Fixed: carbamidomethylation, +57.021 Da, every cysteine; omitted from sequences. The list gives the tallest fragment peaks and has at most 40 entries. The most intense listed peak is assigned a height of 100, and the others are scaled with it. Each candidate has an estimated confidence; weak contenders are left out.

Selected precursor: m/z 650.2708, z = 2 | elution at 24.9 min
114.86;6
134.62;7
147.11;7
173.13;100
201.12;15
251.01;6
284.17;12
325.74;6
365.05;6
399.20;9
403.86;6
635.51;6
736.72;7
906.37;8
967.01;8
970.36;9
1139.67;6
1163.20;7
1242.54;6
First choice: SLETCM[Oxidation]YDHK 0.99
Mods: oxidation on M6; Elemental formula: C53H82N14O20S2; Precursor error: -0.1 ppm; Matched intensity: 68%; Backbone bonds with an ion: 5 of 9; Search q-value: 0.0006; Source protein: Cytoplasmic dynein 1 heavy chain 1 (DYNC1H1, Q14204); Position in protein: 863-872; Taxon: Homo sapiens; Order not fixed by the main ion series: S1-L2, T4-Y7
Interpreted peaks:
147.11	y_1
173.13	a_2
201.12	b_2
284.17	y_2
399.20	y_3
906.37	y_7-64
970.36	y_7

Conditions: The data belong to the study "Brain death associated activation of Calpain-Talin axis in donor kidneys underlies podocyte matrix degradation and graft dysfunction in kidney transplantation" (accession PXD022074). Sampled organism(s): Homo sapiens. Sample conditions: run type: fraction series; material: kidney cortex biopsy, pooled; fraction: gel slice 03. enzyme=trypsin. Spectrometer: Q Exactive HF.